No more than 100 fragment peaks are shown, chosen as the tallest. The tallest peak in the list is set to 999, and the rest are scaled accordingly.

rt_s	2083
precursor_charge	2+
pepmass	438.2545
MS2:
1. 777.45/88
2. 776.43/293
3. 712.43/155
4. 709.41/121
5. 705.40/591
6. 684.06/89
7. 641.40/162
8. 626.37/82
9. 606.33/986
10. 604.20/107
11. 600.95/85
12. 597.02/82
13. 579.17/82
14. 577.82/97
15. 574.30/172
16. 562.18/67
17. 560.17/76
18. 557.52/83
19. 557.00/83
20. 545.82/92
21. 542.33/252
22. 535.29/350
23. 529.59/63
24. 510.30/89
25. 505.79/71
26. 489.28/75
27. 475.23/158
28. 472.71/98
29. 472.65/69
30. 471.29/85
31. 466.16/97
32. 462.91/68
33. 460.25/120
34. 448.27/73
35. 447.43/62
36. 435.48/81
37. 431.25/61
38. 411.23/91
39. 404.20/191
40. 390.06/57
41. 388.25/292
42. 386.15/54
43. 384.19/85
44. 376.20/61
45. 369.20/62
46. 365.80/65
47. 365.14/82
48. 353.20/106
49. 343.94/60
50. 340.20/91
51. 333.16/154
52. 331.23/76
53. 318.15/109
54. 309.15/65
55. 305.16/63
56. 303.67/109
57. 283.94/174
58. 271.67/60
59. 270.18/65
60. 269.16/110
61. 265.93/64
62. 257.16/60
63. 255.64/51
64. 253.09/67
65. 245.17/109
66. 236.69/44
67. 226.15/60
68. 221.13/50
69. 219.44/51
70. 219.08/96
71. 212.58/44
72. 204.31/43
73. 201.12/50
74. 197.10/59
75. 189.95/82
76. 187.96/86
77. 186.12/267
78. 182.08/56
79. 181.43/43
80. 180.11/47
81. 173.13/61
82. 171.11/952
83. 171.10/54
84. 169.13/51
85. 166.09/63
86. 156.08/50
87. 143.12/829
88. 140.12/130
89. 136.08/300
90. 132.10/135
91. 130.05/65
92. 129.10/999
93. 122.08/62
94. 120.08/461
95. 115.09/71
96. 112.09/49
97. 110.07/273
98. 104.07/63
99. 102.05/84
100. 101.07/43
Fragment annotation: 132.10: y1 +L; 331.23: y3 +KA; 388.25: y4 +G; 535.29: y5 +M[+15.9949]; 606.33: y6 +A; 303.67: y6++; 705.40: y7 +V; 353.20: y7++; 776.43: y8 +A; 171.11: b2 +VA; 270.18: b3 +V; 471.29: y5-CH4SO; 542.33: y6-CH4SO; 271.67: y6-CH4SO++; 641.40: y7-CH4SO; 712.43: y8-CH4SO; 143.12: a2; 257.16: int GKA; 318.15: int VAM[+15.9949]; 333.16: int M[+15.9949]GK; 404.20: int AM[+15.9949]GK
Candidate sequences:
* VAVAM[+15.9949]GKAL (high)
Modified residues: oxidation on M5
Elemental formula: C38H70N10O11S
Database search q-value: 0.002
Protein: Telomere length regulation protein TEL2 homolog (TELO2, Q9Y4R8)
Position in protein: 743-751
Neutral mass: 874.494 Da

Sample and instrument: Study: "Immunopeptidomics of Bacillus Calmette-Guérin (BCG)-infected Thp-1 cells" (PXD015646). Conditions of this sample: organism: Homo sapiens infected with Mycobacterium bovis BCG; strain: THP-1; material: macrophage-like cells (PMA-differentiated); treatment: infection with BCG-GFP; extract: HLA class I-bound peptides (W6/32 immunoprecipitation); fraction: pooled even HPLC fractions. No digest: the peptides were measured without adding a protease. The mass spectrometer used for acquisition was Orbitrap Fusion Lumos.